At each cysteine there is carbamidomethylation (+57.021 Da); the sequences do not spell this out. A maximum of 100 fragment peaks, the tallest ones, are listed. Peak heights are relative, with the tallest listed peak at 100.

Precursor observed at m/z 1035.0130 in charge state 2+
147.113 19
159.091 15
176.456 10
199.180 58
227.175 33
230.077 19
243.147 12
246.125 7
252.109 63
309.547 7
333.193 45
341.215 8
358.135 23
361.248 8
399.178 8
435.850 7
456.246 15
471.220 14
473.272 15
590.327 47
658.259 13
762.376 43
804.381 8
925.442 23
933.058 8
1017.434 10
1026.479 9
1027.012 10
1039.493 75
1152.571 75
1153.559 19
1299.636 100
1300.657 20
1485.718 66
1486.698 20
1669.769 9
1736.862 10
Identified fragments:
mz,ion
147.11,y1
159.09,immonium W
199.18,a2
227.18,b2
230.08,internal ND
333.19,y2
341.22,b3
358.14,internal NDQ
456.25,b4
471.22,internal LNDQ
590.33,y4
762.38,y6
925.44,y7
1039.49,y8
1152.57,y9
1299.64,y10
1485.72,y11
Ranking:
1) LLNDQWFLNYGDKEWK (confident, 99%)
Theoretical neutral mass: 2068.0054 Da
Mass error: +2.9 ppm
Precursor neutral mass: 2068.011 Da
Stretches of unproven order: G11-D12, K13-E14

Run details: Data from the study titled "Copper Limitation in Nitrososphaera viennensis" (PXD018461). Source organism: Nitrososphaera viennensis EN76. Conditions of this sample: strain: EN76; material: cells; treatment: copper limitation (TETA chelator); time: 13 days; extract: TRIzol protein extract. Protease used: trypsin. Instrument used: Q Exactive Plus. Fragments with a clear isotope pattern were recalculated as singly charged ions.